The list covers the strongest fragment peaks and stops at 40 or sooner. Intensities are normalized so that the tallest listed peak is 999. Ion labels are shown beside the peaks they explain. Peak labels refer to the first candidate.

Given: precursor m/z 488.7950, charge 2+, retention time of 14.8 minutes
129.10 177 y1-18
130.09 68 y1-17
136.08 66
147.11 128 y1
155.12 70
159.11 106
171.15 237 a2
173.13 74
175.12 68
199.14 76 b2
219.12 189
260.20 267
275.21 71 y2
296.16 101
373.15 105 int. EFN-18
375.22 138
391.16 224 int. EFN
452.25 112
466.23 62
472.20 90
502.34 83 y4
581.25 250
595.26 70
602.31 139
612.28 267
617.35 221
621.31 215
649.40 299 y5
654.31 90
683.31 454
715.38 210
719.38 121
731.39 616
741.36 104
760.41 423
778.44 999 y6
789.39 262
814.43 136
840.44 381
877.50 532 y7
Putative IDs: {"VVEFNLKK": "firm, 99%"}
Chemical formula: C46H77N11O12
Theoretical neutral mass: 975.5753 Da
Error: +0.1 ppm
Bonds covered: 6 of 7
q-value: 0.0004
From protein: Isopropylmalate dehydrogenase-like domain-containing protein (PPAR00522_LOCUS9329, A0A7S0V153)
Order not fixed by the main ion series: N5-L6

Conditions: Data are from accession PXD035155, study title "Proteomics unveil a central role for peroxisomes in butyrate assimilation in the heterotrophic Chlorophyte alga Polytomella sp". The sample originates from Polytomella sp. SAG 198.80. Experimental condition: strain: SAG 198.80; material: cells; medium: HBP medium with butyrate (1 gC/L); time: exponential growth phase. Protein digestion was performed with trypsin. The peptides were measured on Q Exactive HF.